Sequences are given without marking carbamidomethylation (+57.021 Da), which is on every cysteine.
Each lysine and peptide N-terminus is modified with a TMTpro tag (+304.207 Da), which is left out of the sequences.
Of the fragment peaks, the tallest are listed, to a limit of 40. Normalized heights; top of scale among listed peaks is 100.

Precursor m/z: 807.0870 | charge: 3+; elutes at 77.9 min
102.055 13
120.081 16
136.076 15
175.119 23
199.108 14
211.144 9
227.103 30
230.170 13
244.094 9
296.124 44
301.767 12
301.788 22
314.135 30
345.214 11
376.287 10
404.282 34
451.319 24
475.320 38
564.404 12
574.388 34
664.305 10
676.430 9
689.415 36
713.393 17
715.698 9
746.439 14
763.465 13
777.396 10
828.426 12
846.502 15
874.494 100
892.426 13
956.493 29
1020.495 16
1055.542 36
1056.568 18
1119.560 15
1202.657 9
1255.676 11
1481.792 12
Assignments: 175.12 y1, 664.31 y5, 777.40 y6, 892.43 y7, 1020.50 y8, 1119.56 y9, 404.28 b1, 475.32 b2, 574.39 b3, 689.42 b4, 746.44 b5, 874.49 b6, 713.39 y6-CH4SO, 828.43 y7-CH4SO, 1055.54 y9-CH4SO, 376.29 a1, 846.50 a6, 199.11 internal PE-CO, 227.10 internal PE, 244.09 internal QD, 296.12 internal PES-H2O, 314.14 internal PES, 102.06 imm(E)
Rank 1: VAVDGQPESIVQDIENM(+15.99)VR
Conf.: confident
Other candidates: none
Chemical formula: C96[13C]7H172N26[15N]2O36S
Matched intensity: 70%
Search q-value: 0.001
Observed mass: 2418.239 Da
Order not fixed by the main ion series: P7-I10, E15-V18

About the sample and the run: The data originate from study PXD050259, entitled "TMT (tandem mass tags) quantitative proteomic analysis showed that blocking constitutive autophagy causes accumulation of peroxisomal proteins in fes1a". The sample material stems from Arabidopsis thaliana. Sample conditions: material: seedlings; medium: MS solid medium. Digested with trypsin. MS2 spectra: HCD, acquired on Q Exactive HF.